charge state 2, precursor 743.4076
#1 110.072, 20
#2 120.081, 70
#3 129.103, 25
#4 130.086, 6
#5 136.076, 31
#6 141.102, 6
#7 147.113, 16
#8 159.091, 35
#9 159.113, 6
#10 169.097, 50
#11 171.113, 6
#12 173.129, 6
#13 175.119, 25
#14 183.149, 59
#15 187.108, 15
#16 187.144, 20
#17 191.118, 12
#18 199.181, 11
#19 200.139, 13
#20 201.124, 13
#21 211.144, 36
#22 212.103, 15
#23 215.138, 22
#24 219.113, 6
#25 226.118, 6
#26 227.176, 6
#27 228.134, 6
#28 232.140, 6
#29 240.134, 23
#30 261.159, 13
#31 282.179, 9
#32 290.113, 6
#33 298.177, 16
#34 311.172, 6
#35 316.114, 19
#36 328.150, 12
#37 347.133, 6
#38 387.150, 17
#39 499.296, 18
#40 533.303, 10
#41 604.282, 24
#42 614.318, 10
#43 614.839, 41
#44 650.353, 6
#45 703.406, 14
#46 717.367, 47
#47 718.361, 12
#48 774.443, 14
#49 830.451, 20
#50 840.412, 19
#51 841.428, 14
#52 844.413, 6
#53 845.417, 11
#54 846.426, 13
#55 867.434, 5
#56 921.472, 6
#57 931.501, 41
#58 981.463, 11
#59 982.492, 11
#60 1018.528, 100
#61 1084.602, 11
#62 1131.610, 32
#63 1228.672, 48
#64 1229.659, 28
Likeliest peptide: VSAPLSTIINWER
Confidence: 99%
Modified residues: none; Chemical formula: C67H108N18O20; Precursor neutral mass: 1484.801 Da
Ion assignments: 175.119: y1, 604.282: y4, 717.367: y5, 830.451: y6, 931.501: y7, 1018.528: y8, 1131.610: y9, 1228.672: y10, 614.839: y10 2+, 650.353: y11 2+, 187.108: b2, 169.097: b2-H2O, 240.134: b3-H2O, 159.113: a2, 173.129: LS-CO internal, 183.149: PL-CO internal, 187.144: TI-CO internal, 199.181: II-CO internal, 200.139: IN-CO internal, 201.124: LS internal, 211.144: PL internal, 215.138: TI internal, 227.176: II internal, 228.134: IN internal, 282.179: APL internal, 298.177: PLS internal, 159.091: imm W

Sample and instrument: Sample organism: Homo sapiens. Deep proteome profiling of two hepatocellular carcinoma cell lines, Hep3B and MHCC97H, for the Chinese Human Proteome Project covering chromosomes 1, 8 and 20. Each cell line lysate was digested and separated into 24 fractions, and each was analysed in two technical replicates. Sample conditions: run type: fraction series; strain: Hep3B; material: cells; health: hepatocellular carcinoma; method: Q Exactive, data-dependent LC-MS/MS; fraction: fraction 16. Spectra were acquired by HCD fragmentation.